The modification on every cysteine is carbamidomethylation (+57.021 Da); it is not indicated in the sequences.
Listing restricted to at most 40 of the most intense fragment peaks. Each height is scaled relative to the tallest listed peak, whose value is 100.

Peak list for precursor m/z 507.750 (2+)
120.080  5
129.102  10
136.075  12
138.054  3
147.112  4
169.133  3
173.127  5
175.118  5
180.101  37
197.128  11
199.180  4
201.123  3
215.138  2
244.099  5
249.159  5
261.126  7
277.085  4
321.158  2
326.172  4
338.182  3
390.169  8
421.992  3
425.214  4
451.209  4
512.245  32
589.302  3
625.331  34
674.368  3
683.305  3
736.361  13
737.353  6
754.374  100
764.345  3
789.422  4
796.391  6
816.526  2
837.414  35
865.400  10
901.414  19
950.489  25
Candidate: LM(ox)EISSYR, probability 99%
Modifications: oxidation on M2; Molecular formula: C43H71N11O15S; Calculated monoisotopic mass: 1013.4852 Da; Bond coverage: 7 of 7; From protein: Small ribosomal subunit protein uS13 (rpsM, P66387); Residues whose order the peaks leave open: none
Peaks accounted for: imm Y 136.075 | internal-IS-CO 173.127 | y1 175.118 | b2-CH4SO 197.128 | internal-IS 201.123 | b2 261.126 | internal-M(ox)E 277.085 | y2-NH3 321.158 | b3-CH4SO 326.172 | y2 338.182 | b3 390.169 | y3 425.214 | y7^2 451.209 | y4 512.245 | y5 625.331 | y6-H2O 736.361 | y6-NH3 737.353 | y6 754.374 | y7-CH4SO 837.414 | y7 901.414

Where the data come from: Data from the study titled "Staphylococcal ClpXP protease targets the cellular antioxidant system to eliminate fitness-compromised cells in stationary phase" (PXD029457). Taxonomy: Staphylococcus aureus. The peptides result from digestion with trypsin. Data were collected on Orbitrap Fusion Lumos.